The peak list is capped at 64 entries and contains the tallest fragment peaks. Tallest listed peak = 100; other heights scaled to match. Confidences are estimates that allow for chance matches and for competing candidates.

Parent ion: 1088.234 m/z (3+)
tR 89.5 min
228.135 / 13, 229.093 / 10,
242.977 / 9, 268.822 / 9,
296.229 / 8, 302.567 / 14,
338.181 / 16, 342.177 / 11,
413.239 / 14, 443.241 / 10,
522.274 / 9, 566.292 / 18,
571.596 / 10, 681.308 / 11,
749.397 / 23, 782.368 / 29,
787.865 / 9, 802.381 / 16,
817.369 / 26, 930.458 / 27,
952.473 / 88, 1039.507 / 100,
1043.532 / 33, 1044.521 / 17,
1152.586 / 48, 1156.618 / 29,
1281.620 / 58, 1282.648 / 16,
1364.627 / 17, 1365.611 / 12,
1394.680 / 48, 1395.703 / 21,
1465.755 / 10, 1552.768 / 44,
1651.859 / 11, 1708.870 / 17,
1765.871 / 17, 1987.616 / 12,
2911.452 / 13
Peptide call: KPDDDFVLLINNLGGVSALELSGITDEVYR
Conf.: 0.99
Modified residues: none
Chemical formula: C145H232N36O49
Calculated monoisotopic mass: 3261.6769 Da
Protein: Dihydroxyacetone kinase (ASPBRDRAFT_113100, A0A1L9V059)
Position in protein: 282-311
Organism: Aspergillus brasiliensis
Precursor neutral mass: 3261.680 Da
Order not shown by the fragments: K1-V7, N11-L13, A18-L19, G23-I24, E27-V28, Y29-R30
What each peak is:
mz,ion
338.181,y2+
566.292,y4+
681.308,y5+
782.368,y6+
952.473,y8+
1039.507,y9+
1152.586,y10+
1281.620,y11+
1465.755,y13+
1552.768,y14+
1651.859,y15+
1708.870,y16+
1765.871,y17+
817.369,b7+
930.458,b8+
1043.532,b9+
522.274,b9++
1156.618,b10+
749.397,b13++
228.135,int(IN)
229.093,int(NN)
342.177,int(INN)

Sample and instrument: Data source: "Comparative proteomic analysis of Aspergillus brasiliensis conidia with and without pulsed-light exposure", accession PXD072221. Source organism: Aspergillus brasiliensis CBS 101740. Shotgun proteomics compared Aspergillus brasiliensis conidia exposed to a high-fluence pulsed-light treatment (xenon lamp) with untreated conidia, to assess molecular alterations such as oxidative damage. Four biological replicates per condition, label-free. Recorded for this sample: strain: CBS 101740; material: conidia; treatment: pulsed light; dose: 1.24 J/cm2. The proteins had been digested by trypsin. Data acquired on Q Exactive HF.